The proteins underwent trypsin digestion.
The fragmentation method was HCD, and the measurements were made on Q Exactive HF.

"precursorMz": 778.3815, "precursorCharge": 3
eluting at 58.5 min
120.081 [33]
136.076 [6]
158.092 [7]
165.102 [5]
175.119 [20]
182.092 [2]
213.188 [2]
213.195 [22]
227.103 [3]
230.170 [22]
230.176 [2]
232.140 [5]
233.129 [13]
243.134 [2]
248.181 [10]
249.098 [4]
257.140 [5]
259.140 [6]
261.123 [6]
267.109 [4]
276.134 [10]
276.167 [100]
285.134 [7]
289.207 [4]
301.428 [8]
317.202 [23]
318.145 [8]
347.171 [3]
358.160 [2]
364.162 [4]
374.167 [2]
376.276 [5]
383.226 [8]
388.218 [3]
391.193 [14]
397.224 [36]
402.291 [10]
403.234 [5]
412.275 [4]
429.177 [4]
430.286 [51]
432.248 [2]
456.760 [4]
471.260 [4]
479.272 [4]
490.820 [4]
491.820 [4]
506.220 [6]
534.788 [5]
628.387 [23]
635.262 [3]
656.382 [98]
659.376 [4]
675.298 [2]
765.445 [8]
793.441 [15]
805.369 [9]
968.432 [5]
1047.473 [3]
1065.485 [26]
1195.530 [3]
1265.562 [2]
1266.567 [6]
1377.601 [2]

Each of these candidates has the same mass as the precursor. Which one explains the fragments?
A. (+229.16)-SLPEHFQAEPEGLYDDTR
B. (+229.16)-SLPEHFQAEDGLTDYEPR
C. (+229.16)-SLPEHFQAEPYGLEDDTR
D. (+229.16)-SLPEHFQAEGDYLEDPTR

Choose C, (+229.16)-SLPEHFQAEPYGLEDDTR. Matched b and y ions per candidate: 13 for A, 9 for B, 15 for C and 10 for D.

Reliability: 0.99
Peak identities: 276.167 is y2, 656.382 is b4, 430.286 is b2, 397.224 is b5++, 120.081 is immonium F, 1065.485 is y9, 628.387 is a4, 317.202 is b1, 230.170 is cleaved tag, 175.119 is y1, 793.441 is b5, 391.193 is y3, 233.129 is internal PY-CO, 402.291 is a2, 276.134 is internal FQ, 805.369 is y7, 765.445 is a5, 318.145 is internal PYG, 158.092 is y1-NH3, 285.134 is internal HF, 259.140 is y2-NH3, 136.076 is immonium Y, 506.220 is y4, 261.123 is internal PY, 534.788 is b7++, 257.140 is internal HF-CO, 968.432 is y8, 364.162 is internal PEH, 267.109 is internal EH, 289.207 is a1, 412.275 is b2-H2O, 249.098 is internal EH-H2O, 227.103 is internal PE, 347.171 is internal FQA, 635.262 is y5, 388.218 is b5-H2O++, 1047.473 is y9-H2O, 675.298 is internal PYGLED, 1265.562 is y11, 243.134 is internal LE, 374.167 is y3-NH3, 358.160 is internal LED